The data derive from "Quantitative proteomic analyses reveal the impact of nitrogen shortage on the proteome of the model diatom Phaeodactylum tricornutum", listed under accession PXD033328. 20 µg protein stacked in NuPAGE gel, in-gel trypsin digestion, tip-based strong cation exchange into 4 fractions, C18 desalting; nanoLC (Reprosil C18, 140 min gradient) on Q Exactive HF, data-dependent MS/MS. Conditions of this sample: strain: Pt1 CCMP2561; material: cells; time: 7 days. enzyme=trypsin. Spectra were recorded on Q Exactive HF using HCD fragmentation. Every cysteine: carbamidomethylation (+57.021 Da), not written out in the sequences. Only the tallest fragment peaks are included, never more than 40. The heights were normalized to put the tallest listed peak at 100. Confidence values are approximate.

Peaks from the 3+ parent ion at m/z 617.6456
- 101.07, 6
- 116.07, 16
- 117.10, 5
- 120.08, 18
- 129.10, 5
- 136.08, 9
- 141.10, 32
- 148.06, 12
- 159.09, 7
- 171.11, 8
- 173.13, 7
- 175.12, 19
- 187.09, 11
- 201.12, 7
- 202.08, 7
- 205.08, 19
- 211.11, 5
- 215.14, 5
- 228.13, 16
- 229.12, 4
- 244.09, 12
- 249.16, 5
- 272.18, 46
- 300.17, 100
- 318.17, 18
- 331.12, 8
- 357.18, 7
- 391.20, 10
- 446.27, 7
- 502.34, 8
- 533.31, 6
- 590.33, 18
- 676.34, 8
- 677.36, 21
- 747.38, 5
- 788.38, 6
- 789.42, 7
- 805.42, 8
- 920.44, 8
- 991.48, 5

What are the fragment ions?
101.07 is imm Q; 136.08 is imm Y; 175.12 is y(1); 202.08 is internal GSG; 211.11 is b(2)-NH3; 228.13 is b(2); 331.12 is internal DQS; 357.18 is internal LQD; 391.20 is b(3); 446.27 is y(4); 533.31 is y(5); 590.33 is y(6); 677.36 is y(7); 788.38 is y(8)-NH3; 805.42 is y(8); 920.44 is y(9); 991.48 is y(10)

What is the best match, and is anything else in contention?
VQYLQDLADQSGSGTIR
P(correct): 0.99

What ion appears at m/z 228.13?
The m/z 228.13 peak is b(2), meaning the first 2 residues (VQ), charge 1+.